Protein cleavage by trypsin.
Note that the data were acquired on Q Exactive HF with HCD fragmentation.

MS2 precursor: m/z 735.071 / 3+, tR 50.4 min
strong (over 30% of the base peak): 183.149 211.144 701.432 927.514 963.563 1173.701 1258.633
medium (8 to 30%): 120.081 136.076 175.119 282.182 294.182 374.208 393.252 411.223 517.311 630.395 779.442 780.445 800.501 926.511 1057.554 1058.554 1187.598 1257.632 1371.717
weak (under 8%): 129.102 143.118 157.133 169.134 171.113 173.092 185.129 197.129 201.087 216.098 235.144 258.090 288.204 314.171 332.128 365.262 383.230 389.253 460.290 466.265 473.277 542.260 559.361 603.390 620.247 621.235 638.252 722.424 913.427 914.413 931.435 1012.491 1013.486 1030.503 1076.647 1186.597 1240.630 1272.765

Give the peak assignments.
y1 +R at 175.119 | y2 +L at 288.204 | y3 +T at 389.253 | y4 +Q at 517.311 | y5 +L at 630.395 | y6 +A at 701.432 | y7 +V at 800.501 | y8 +Y at 963.563 | y9 +I at 1076.647 | y10 +P at 1173.701 | y11 +V at 1272.765 | b9 at 931.435 | b10 +V at 1030.503 | b12 +PI at 1240.630 | y8-H2O²⁺ at 473.277 | b3-H2O at 258.090 | b6-H2O at 620.247 | b6-NH3 at 621.235 | b9-H2O at 913.427 | b9-NH3 at 914.413 | b10-H2O at 1012.491 | b10-NH3 at 1013.486 | int. PPV at 294.182 | int. PIY at 374.208 | int. PPVV at 393.252 | int. PPVVPI at 603.390 | immonium F at 120.081 | immonium Y at 136.076

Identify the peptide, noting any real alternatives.
GSMFNTPPVVPIYVALQTLR
Match probability: 99%

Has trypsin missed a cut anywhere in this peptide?
No.

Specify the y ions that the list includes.
y1, y2, y3, y4, y5, y6, y7, y8, y9, y10 and y11.

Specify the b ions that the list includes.
b9, b10 and b12.